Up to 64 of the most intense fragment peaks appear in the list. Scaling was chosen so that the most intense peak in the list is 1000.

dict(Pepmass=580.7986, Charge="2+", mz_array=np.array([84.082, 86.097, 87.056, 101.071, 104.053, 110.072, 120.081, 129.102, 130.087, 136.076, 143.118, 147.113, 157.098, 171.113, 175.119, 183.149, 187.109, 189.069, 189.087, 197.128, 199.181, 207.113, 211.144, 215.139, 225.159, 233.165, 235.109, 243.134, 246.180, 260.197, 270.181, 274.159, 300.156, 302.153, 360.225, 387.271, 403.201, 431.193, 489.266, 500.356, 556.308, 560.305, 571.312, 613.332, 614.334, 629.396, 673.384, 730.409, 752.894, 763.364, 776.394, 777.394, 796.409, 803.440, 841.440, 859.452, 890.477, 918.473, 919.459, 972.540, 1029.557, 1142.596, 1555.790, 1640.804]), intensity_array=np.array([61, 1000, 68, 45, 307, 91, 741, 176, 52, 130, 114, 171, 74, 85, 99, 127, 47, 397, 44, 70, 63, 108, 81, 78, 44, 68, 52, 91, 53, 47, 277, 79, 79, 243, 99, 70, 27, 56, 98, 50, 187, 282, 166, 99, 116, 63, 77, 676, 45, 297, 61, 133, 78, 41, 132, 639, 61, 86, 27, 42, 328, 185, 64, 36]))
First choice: MGIEGIAENVK
Match probability: 99%
Molecular formula: C49H85N13O17S
Precursor error: -6.9 ppm
Share of listed intensity explained: 57%
Bonds covered: 10 of 10
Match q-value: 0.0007
Neutral mass: 1159.583 Da
Assigned peaks: imm. L/I = 86.097 | y7 = 730.409 | y8 = 859.452 | b2 = 189.069 | y10 = 1029.557 | imm. M = 104.053 | y5 = 560.305 | b3 = 302.153 | y1-H2O = 129.102 | y1 = 147.113 | y8-H2O = 841.440 | internal GI-CO = 143.118 | y3 = 360.225 | y4 = 489.266 | internal IE = 243.134 | internal GI = 171.113 | a3 = 274.159 | internal GIE = 300.156 | internal IE-CO = 215.139 | y6 = 673.384 | imm. N = 87.056 | imm. K-NH3 = 84.082 | b4 = 431.193 | y2 = 246.180 | y1-NH3 = 130.087 | y9 = 972.540 | a4 = 403.201

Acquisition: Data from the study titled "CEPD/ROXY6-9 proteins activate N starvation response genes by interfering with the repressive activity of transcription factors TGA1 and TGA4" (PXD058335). The biological source of the sample is Arabidopsis thaliana. Sample conditions: strain: Col-0; material: root; treatment: biotin 150 µM, 1 h; extract: streptavidin pull-down of biotinylated proteins. The peptides result from digestion with trypsin. Spectra were acquired on Q Exactive HF. The peak lists were processed by MaxQuant, which moves fragments of known charge to their 1+ m/z.